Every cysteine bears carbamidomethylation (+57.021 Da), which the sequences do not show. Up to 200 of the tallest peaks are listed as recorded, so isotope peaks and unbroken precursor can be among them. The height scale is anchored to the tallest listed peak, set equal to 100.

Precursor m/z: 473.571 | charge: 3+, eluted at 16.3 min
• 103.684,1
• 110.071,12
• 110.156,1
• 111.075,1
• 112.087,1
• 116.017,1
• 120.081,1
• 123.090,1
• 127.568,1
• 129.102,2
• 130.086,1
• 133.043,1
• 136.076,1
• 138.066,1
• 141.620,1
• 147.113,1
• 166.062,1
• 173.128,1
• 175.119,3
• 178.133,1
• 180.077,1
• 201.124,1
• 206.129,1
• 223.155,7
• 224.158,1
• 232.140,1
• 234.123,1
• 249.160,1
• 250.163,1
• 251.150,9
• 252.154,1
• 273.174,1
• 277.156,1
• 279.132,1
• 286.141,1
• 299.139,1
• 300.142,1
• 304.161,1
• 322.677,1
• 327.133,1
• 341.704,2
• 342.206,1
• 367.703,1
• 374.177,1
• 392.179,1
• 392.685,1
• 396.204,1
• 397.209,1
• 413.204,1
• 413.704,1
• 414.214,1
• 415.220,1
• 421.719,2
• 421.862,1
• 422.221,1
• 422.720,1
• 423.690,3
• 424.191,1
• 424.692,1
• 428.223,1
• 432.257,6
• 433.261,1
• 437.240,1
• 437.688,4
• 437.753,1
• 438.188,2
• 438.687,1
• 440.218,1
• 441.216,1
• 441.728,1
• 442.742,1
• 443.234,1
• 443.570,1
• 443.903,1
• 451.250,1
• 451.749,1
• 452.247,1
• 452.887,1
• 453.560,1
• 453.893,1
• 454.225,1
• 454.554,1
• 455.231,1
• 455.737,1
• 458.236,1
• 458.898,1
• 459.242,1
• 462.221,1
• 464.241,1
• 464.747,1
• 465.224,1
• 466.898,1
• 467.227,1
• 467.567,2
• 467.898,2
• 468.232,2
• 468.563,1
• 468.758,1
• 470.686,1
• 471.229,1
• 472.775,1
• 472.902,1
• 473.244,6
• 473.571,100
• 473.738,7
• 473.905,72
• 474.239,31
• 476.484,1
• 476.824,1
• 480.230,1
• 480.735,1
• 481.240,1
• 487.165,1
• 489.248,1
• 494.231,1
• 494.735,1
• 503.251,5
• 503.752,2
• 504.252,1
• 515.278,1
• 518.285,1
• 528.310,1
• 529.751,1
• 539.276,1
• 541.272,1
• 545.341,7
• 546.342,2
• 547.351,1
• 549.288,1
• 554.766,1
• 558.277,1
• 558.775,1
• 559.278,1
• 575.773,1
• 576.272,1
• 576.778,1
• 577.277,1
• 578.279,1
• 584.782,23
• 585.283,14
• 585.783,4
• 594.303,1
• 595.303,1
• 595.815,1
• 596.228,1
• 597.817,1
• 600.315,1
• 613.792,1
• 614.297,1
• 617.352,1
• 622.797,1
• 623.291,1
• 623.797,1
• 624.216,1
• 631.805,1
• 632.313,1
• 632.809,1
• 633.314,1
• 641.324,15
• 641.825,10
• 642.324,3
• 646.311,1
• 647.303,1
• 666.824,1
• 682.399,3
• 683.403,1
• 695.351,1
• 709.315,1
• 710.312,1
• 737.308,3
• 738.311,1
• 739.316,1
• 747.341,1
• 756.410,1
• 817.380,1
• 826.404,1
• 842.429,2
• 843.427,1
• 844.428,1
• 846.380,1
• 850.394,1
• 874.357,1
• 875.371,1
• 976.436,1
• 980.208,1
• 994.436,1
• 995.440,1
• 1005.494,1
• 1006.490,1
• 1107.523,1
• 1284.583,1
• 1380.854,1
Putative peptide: HLYYCHLKER, 0.99
Formula: C64H95N19O16S; Monoisotopic mass: 1417.6925 Da; Share of listed intensity explained: 89%; Neutral mass: 1417.691 Da; Stretches of unproven order: none
Fragment ions:
y1: 175.12
y2: 304.16
y3: 432.26
y4: 545.34
y4^2+: 273.17
y5: 682.40
y5^2+: 341.70
y6: 842.43
y6^2+: 421.72
y7: 1005.49
y7^2+: 503.25
y8^2+: 584.78
y9^2+: 641.32
b2: 251.15
b3: 414.21
b4: 577.28
b5: 737.31
b6^2+: 437.69
b7^2+: 494.23
b8^2+: 558.28
b9^2+: 622.80
y4-NH3: 528.31
y6-NH3^2+: 413.20
y8-H2O^2+: 575.77
y8-NH3^2+: 576.27
y9-H2O^2+: 632.31
b3-H2O: 396.20
b9-H2O^2+: 613.79
a2: 223.16
a5: 709.32
p-H2O^3+: 467.57
p-NH3^3+: 467.90
p^3+: 473.57
int(LY-CO): 249.16
int(LY): 277.16
int(YY-CO): 299.14
int(YY): 327.13
int(LYY): 440.22
int(YYC): 487.17
int(CHLK): 539.28
imm H: 110.07
imm R-NH3: 112.09
imm C(cam): 133.04
imm Y: 136.08
imm H iso1: 111.08
a2 iso1: 224.16
int(LY-CO) iso1: 250.16
b2 iso1: 252.15
int(YY-CO) iso1: 300.14
y5^2+ iso1: 342.21
b3-H2O iso1: 397.21
y6-NH3^2+ iso1: 413.70
b3 iso1: 415.22
y6^2+ iso1: 422.22
y6^2+ iso2: 422.72
y3 iso1: 433.26
b6^2+ iso1: 438.19
b6^2+ iso2: 438.69
p-NH3^3+ iso1: 468.23
p-NH3^3+ iso2: 468.56
p^3+ iso1: 473.91
p^3+ iso2: 474.24
b7^2+ iso1: 494.74
y7^2+ iso1: 503.75
y7^2+ iso2: 504.25
y4 iso1: 546.34
y4 iso2: 547.35
b8^2+ iso1: 558.78
b8^2+ iso2: 559.28
y8-NH3^2+ iso1: 576.78
b4 iso1: 578.28
y8^2+ iso1: 585.28
y8^2+ iso2: 585.78
b9-H2O^2+ iso1: 614.30
y9-H2O^2+ iso1: 632.81
y9-H2O^2+ iso2: 633.31
y9^2+ iso1: 641.83
y9^2+ iso2: 642.32
y5 iso1: 683.40
a5 iso1: 710.31
b5 iso1: 738.31
b5 iso2: 739.32
y6 iso1: 843.43
y6 iso2: 844.43
y7 iso1: 1006.49

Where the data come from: Experimental condition: run type: standard. For these spectra the fragmentation method was HCD. Origin: chemical peptide synthesis.